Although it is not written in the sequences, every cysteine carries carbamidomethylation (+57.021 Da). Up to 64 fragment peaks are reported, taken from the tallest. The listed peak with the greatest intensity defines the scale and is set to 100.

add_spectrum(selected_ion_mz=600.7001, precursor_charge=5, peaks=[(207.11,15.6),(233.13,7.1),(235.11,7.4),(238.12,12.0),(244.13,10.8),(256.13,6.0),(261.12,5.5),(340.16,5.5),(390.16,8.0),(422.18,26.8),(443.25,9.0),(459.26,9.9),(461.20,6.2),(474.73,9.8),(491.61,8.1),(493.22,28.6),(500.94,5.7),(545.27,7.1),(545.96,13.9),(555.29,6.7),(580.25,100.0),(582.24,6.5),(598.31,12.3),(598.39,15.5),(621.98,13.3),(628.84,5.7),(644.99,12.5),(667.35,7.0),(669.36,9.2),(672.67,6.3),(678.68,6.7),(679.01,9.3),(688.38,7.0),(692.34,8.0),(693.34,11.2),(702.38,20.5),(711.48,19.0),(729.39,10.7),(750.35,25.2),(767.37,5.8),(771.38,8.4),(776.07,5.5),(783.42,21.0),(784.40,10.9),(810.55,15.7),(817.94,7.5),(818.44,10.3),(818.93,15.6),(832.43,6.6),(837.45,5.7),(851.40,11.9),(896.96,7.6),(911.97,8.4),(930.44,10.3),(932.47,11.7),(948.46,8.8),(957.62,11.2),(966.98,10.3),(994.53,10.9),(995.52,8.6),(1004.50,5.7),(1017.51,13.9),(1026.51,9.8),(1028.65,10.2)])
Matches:
#1 RVDRDILKEMFPYEASTPTGISASCR [99%]
Modified residues: only the fixed ones
Error: +0.0 ppm
Bond coverage: 13 of 25
Organism: Mus musculus
Neutral mass: 2998.464 Da
Labelled peaks:
422.18	y3 +SCR
493.22	y4 +A
580.25	y5 +S
693.34	y6 +I
750.35	y7 +G
851.40	y8 +T
948.46	y9 +P
474.73	y9++
628.84	b10++
702.38	b11++ +F
500.94	b12+++ +P
832.43	b13++ +Y
555.29	b13+++
896.96	b14++ +E
598.31	b14+++
932.47	b15++ +A
621.98	b15+++
1026.51	b17++ +ST
930.44	y9-H2O
966.98	b16-H2O++
1017.51	b17-H2O++
233.13	internal PY-CO
238.12	internal PTG-H2O
256.13	internal PTG
261.12	internal PY
390.16	internal PYE
461.20	internal PYEA

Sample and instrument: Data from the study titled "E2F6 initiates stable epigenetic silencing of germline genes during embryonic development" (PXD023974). Sample organism: Mus musculus. Conditions of this sample: strain: E14TG2a embryonic stem cells; material: nuclear extract; genotype: 3xHA-E2F6 expressing; treatment: anti-HA immunoprecipitation. These spectra were measured on Q Exactive Plus.